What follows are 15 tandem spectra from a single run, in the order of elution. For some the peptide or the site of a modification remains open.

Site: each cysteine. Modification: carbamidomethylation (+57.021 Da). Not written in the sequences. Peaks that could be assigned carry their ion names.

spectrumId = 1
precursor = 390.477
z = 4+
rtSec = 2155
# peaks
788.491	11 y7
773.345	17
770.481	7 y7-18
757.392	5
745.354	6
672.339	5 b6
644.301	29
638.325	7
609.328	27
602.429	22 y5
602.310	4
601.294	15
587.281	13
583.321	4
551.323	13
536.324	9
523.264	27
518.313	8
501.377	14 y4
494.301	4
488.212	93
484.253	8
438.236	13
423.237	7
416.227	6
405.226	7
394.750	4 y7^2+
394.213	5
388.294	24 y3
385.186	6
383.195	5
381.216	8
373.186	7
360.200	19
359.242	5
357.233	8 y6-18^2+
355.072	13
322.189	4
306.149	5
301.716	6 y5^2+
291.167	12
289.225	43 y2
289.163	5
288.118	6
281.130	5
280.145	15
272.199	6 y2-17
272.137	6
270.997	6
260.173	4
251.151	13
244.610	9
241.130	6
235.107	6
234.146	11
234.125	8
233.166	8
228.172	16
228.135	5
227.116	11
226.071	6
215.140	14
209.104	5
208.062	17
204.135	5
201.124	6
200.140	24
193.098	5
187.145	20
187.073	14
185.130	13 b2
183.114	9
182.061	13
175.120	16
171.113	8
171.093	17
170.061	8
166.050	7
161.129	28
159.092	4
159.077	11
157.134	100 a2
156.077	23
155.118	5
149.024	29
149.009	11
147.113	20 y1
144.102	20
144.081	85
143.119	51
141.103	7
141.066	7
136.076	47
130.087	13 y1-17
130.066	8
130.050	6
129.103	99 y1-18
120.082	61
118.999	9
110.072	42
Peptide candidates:
1. AITRDDVGETLVK(me)K - 0.80
2. AITRDDVGETLVKK(me) - 0.10

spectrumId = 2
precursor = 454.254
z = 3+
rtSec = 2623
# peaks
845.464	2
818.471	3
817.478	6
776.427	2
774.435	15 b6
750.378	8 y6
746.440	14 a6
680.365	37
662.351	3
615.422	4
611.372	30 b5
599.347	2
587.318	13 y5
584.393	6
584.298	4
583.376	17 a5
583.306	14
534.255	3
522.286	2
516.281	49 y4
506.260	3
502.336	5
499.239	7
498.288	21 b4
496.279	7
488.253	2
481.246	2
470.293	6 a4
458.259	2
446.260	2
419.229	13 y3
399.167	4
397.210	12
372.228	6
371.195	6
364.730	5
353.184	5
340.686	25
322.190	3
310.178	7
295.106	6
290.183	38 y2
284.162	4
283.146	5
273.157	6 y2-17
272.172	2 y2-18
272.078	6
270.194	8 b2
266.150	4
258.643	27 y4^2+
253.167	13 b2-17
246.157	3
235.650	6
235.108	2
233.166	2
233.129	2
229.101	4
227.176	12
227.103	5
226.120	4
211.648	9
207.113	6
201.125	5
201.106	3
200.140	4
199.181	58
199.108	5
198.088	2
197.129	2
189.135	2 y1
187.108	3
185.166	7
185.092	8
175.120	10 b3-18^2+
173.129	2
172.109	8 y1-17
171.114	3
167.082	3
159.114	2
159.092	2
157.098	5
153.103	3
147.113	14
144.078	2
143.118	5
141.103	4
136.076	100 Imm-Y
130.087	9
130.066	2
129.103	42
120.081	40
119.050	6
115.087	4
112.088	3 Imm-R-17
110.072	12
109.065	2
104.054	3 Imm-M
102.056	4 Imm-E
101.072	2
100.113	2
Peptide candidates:
1. IRPMIYAPETR(me) - 0.90
Modified residues: methylation on R11
Elemental formula: C61H101N17O16S
Residues the ladder does not order: I1-R2, P3-M4

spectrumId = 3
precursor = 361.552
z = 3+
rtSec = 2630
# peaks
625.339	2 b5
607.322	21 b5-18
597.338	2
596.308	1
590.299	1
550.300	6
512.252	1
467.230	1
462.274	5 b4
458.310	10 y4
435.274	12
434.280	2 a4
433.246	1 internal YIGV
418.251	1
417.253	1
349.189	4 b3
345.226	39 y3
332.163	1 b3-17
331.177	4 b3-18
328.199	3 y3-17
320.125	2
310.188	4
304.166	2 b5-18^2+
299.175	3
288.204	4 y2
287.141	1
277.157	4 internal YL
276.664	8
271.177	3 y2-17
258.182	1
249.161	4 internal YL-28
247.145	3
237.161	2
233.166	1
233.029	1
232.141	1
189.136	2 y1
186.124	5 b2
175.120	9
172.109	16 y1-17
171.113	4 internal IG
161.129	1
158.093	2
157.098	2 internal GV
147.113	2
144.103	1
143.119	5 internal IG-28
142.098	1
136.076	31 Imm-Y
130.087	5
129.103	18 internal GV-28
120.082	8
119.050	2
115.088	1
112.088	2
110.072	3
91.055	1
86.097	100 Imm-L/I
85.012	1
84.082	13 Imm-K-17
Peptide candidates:
1. GKYLYIGVR(me) - 0.85
Modified residues: methylation on R9
Elemental formula: C52H83N13O12
Residues the ladder does not order: G1-K2

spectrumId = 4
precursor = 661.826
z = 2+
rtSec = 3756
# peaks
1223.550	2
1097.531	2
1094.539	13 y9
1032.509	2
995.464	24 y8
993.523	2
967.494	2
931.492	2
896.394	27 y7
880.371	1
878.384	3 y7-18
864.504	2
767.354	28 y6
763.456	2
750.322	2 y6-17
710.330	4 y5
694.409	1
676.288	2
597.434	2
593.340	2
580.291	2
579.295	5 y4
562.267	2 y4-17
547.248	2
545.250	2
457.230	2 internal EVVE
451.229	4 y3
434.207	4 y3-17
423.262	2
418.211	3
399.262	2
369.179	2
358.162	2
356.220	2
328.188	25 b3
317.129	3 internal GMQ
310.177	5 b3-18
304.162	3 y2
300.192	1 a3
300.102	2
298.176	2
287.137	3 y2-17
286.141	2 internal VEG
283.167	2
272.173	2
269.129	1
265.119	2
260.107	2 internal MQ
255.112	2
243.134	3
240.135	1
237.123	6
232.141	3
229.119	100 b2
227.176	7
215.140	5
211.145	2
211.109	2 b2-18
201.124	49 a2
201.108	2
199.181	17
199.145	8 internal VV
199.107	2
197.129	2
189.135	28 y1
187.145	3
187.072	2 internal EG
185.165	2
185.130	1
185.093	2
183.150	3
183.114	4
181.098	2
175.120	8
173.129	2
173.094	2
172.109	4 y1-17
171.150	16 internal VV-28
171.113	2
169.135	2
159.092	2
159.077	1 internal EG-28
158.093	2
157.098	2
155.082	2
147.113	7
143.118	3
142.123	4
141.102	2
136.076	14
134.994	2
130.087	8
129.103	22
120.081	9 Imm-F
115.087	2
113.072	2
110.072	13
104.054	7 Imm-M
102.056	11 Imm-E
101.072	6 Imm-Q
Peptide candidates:
1. VEVVEGMQFDR(me) - 0.50
2. VEVVEGMQFD(me)R - 0.40

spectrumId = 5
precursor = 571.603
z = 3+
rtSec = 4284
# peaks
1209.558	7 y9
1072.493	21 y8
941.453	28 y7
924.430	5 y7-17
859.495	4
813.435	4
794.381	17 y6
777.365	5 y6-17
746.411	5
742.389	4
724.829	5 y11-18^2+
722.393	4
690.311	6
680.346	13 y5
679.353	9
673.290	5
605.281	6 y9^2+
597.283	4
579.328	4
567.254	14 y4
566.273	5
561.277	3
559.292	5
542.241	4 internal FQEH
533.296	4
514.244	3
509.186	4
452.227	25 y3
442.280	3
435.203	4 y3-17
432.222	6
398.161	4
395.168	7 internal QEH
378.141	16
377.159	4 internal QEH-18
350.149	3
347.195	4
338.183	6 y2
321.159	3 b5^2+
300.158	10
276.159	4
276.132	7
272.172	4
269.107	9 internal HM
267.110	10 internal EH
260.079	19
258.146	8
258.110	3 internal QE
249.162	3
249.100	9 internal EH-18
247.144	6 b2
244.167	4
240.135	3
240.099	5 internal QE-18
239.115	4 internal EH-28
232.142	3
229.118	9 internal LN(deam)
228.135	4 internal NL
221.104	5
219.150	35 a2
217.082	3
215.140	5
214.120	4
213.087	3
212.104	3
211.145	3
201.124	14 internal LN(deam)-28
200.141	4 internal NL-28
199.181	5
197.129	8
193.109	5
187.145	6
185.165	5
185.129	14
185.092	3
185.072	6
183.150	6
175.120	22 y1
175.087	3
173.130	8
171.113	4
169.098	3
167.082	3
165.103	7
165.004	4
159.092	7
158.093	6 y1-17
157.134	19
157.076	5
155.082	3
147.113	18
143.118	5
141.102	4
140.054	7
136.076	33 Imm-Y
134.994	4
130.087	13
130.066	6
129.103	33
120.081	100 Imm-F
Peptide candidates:
1. VFQEHMFNLN(deam)NYR - 0.95
2. VFQEHMFN(deam)LNNYR - 0.05
Modified residues: deamidation on N10
Elemental formula: C77H109N21O22S
Residues the ladder does not order: V1-F2, Q3-E4

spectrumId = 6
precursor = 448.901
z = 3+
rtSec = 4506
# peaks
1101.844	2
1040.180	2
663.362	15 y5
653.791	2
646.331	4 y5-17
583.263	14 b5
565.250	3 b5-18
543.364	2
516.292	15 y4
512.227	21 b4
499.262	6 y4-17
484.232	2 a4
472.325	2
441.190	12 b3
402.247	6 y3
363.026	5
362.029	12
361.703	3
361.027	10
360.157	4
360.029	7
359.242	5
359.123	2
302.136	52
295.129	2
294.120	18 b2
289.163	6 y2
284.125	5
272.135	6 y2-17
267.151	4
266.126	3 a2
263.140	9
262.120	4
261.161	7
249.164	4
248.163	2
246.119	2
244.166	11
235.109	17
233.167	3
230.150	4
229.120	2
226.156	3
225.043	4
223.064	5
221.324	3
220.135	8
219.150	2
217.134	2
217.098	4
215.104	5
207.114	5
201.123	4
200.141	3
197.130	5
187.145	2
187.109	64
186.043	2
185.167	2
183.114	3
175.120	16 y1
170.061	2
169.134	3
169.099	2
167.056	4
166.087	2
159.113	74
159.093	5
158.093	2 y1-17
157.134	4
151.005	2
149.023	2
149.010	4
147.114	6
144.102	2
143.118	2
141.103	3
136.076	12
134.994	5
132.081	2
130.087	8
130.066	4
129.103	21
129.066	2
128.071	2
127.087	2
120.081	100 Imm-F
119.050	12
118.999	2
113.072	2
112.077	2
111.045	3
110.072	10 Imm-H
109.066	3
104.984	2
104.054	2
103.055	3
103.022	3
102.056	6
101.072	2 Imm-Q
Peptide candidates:
1. (fo)-HQFAAVFNINR - 0.85
Modified residues: formylation on the N-terminus
Elemental formula: C61H89N19O16
Residues the ladder does not order: H1-Q2

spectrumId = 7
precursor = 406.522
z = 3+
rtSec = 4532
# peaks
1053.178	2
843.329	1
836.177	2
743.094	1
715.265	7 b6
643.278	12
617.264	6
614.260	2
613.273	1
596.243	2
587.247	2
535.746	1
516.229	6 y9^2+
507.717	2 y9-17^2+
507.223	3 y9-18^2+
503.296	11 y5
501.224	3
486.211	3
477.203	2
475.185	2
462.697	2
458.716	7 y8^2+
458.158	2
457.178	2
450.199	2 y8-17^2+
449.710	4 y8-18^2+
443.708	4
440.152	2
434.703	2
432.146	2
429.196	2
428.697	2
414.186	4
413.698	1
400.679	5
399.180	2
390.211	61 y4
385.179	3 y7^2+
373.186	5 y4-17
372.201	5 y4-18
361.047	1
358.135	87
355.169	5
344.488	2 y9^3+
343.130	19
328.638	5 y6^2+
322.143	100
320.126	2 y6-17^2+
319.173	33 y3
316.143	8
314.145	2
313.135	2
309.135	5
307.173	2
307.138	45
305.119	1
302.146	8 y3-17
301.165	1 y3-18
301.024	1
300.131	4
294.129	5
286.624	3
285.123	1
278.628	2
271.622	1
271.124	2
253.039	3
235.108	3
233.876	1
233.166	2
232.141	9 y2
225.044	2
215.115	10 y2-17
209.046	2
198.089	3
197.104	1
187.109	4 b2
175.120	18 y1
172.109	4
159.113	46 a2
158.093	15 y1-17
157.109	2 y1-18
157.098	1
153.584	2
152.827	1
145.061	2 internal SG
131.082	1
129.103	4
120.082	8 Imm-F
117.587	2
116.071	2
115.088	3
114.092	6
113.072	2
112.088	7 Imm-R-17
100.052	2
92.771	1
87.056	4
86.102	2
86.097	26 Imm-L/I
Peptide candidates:
1. SVDFIDIASGR plus a calcium ion in place of two protons (+37.947 Da), site not determined - 0.90

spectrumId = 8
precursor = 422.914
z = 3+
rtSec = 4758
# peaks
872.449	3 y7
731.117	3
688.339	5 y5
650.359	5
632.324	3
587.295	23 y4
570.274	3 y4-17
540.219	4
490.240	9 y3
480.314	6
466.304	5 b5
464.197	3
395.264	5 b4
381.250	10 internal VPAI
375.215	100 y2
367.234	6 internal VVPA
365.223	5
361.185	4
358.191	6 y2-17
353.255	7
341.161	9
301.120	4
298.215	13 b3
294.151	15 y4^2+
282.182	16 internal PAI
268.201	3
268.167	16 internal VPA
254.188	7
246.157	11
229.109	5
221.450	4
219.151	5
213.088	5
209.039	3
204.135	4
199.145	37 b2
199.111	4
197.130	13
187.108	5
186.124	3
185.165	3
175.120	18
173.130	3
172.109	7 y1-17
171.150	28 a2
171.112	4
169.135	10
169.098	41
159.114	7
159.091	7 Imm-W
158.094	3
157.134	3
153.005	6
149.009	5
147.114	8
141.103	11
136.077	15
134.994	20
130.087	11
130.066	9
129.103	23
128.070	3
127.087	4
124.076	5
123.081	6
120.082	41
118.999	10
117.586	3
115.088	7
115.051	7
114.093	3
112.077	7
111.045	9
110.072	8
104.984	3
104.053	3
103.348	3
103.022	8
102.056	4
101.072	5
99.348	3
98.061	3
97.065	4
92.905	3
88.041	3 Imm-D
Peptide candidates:
1. VVVPAITPDWR(me) - 0.35

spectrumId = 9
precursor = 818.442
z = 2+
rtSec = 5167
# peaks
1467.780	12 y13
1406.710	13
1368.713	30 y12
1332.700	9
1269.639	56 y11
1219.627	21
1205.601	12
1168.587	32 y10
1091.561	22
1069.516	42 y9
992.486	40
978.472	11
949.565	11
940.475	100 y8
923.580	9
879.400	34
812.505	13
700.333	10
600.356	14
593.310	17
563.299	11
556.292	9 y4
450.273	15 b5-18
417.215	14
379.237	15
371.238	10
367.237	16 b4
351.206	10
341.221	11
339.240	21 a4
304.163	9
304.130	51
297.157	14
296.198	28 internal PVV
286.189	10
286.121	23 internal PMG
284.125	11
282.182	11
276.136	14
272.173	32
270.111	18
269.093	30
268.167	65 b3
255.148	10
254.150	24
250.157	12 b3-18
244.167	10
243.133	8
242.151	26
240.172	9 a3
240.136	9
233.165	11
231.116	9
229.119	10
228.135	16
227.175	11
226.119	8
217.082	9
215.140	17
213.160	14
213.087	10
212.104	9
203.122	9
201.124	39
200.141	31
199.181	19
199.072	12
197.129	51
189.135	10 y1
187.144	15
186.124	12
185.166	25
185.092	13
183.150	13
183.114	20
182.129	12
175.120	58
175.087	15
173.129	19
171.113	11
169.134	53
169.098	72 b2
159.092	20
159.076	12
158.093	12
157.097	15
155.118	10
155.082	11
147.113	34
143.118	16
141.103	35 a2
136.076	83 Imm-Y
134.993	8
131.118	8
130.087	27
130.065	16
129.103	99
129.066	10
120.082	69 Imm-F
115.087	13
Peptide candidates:
1. APVVTVEPMGVFYGR(me) - 0.75

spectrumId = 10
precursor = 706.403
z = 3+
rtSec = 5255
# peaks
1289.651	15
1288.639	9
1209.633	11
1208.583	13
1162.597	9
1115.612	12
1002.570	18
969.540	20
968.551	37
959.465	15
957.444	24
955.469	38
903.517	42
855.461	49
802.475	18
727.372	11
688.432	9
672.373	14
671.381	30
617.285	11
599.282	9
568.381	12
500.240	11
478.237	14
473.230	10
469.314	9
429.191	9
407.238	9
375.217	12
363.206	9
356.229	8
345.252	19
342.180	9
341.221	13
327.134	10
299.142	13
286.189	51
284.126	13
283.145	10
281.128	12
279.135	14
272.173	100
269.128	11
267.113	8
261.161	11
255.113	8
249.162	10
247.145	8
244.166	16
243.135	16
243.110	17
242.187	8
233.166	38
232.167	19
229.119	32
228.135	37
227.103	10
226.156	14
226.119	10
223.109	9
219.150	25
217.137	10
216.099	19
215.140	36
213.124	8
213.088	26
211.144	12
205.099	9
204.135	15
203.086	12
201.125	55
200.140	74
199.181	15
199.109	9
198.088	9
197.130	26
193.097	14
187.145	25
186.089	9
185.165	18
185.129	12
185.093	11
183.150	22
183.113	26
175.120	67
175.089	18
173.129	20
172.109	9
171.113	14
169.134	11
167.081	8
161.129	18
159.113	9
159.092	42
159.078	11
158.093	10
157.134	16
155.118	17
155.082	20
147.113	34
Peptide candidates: no confident match

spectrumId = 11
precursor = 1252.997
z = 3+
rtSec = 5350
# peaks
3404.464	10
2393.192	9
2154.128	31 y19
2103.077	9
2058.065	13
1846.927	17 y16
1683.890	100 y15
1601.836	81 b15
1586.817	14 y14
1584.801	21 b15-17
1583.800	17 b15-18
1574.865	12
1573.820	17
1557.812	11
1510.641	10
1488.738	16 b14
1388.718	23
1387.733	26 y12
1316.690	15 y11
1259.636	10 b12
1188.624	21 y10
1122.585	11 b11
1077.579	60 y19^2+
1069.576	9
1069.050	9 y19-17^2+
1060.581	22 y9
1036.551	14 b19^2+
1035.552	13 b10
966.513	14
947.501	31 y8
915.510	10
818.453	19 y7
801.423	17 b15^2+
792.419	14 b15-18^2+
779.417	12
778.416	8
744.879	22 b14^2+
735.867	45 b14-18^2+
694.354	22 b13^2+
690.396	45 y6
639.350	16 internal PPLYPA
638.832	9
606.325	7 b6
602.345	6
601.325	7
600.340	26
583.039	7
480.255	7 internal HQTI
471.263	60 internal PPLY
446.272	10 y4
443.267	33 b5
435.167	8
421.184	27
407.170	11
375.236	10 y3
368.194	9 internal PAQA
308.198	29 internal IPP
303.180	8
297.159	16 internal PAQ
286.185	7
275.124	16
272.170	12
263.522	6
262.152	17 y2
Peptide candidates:
1. KGISGYSQTISHQTIPPLYPAQAQQIEQPFAISR at M+2 - 0.99
Modified residues: none
Elemental formula: C169H264N46O51
Residues the ladder does not order: K1-G5, S7-I10, P16-L18, A21-Q22, P29-F30, S33-R34

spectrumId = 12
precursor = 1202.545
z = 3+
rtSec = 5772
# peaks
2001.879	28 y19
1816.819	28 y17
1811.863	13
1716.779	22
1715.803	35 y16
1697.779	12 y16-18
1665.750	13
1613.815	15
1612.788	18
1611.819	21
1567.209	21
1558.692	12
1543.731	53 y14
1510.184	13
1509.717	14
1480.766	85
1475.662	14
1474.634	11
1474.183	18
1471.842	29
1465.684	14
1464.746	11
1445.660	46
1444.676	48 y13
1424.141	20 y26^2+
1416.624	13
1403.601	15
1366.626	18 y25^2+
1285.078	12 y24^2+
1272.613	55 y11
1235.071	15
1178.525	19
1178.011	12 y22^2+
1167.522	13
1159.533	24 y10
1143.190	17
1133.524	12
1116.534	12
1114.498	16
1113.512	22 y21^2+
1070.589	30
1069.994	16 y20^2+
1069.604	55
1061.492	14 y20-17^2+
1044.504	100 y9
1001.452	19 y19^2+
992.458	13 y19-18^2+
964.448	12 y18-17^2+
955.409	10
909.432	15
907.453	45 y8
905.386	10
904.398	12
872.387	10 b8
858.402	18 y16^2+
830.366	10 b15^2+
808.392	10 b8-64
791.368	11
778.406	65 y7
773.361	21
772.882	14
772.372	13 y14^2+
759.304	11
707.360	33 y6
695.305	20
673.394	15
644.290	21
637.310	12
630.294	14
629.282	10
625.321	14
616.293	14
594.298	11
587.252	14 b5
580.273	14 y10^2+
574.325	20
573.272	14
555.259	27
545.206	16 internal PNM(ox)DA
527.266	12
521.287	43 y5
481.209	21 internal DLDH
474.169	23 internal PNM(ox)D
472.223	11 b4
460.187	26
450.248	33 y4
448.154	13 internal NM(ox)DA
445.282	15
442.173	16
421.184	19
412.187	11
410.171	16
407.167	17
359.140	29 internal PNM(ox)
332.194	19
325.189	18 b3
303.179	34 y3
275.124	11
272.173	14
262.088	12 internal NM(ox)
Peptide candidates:
1. LPNM(ox)DAVDYTLESHGQTGDVGDLDHEAWAFAGR at M+2 - 0.99
Modified residues: oxidation on M4
Elemental formula: C155H227N43O55S
Residues the ladder does not order: L1-N3, A6-V7, T10-L11, G18-D19, G21-D22, A31-R33

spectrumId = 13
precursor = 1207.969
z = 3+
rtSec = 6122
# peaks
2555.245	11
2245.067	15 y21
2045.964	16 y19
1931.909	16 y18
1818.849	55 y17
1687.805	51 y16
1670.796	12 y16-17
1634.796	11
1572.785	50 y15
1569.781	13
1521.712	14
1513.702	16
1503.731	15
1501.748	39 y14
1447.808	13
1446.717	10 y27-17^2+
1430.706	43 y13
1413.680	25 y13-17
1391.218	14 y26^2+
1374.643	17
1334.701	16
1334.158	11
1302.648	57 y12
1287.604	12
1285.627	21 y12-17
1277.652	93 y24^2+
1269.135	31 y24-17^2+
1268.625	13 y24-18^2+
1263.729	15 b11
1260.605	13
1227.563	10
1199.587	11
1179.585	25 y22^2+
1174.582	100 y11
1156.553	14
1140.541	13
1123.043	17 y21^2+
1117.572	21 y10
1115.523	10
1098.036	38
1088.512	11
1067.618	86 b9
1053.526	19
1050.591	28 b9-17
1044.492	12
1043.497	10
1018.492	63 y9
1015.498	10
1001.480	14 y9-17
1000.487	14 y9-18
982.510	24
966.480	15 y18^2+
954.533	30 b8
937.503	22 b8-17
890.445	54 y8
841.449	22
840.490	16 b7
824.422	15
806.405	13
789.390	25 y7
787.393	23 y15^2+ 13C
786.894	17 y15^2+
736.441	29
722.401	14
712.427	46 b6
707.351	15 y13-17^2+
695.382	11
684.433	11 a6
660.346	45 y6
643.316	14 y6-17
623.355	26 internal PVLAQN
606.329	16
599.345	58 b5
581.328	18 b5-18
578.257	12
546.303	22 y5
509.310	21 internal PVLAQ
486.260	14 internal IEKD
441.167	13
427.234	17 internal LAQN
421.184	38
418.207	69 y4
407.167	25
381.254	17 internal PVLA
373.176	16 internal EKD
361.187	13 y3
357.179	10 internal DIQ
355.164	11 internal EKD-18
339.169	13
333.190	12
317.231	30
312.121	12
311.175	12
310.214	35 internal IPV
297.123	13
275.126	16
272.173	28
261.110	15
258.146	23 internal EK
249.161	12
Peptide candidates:
1. LIEKDIQNIPVLAQNIMDAAQQGVQTENKGEGR at M+1 - 0.99
Modified residues: none
Elemental formula: C153H258N46O53S
Residues the ladder does not order: L1-D5, P10-V11, A13-Q14, E31-R33

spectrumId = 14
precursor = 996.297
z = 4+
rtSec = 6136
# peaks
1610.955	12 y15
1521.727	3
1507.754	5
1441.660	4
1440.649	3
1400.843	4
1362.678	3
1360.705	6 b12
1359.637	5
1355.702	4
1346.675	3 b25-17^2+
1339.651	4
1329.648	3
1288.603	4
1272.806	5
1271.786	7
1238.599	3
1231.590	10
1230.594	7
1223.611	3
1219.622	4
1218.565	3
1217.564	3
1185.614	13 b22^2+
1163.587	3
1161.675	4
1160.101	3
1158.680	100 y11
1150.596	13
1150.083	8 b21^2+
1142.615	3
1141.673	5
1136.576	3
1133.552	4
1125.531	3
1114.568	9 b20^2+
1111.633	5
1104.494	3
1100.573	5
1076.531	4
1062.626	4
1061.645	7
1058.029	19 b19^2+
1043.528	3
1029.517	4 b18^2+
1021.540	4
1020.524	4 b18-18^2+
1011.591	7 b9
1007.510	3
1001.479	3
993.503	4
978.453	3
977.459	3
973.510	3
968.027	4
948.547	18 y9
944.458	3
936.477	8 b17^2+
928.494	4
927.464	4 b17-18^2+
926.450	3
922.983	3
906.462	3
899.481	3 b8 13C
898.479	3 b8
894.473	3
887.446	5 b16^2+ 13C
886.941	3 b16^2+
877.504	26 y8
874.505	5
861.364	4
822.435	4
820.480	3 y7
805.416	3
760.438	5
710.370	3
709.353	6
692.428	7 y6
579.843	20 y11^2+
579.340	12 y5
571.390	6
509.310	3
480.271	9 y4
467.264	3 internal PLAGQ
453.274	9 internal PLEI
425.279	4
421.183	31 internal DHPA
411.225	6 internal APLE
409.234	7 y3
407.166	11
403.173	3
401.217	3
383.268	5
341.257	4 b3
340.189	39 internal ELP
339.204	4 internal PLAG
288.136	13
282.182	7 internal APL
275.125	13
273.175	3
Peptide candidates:
1. VKLLEEGELPDHPADEVWGLAAPLEIPLAGQIVAHPR at M+2 - 0.99
Modified residues: none
Elemental formula: C182H287N47O53
Residues the ladder does not order: V1-L3, L4-E8, P10-H12, P13-E16, P23-I26, P27-L28, H35-R37

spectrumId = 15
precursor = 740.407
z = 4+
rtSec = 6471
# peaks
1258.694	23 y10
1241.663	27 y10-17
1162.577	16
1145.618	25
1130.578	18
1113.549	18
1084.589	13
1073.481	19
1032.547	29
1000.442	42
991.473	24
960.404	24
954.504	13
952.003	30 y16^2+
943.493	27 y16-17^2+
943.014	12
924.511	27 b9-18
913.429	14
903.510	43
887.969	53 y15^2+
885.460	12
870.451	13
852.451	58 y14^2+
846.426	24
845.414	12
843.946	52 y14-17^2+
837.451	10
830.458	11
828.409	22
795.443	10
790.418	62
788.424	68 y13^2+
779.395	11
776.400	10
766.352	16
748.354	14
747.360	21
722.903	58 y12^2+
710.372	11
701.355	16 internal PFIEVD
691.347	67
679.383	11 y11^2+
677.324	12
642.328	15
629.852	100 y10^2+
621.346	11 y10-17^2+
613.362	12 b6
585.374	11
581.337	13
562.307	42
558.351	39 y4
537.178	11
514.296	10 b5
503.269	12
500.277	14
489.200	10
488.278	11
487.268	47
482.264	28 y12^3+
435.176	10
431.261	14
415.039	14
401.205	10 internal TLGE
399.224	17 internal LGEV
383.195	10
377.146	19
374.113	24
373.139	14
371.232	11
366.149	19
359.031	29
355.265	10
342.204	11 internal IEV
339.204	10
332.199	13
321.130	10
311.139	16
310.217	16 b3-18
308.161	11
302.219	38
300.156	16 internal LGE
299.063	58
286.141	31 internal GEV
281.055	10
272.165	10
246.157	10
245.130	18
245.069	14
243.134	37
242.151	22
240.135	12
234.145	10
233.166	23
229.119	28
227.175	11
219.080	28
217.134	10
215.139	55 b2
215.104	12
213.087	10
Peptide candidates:
1. ITLGEVVETLQAQMSVPFIEVDLNRR at M+1 - 0.90
Modified residues: none
Elemental formula: C130H217N35O41S
Residues the ladder does not order: I1-T2, L3-E5, V7-L10, P17-D22, L23-R26

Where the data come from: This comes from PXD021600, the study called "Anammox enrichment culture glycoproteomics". Species listed for the study: Candidatus Kuenenia stuttgartensis and Candidatus Brocadia sapporoensis. The peptides result from digestion with trypsin. These are HCD spectra acquired on Q Exactive.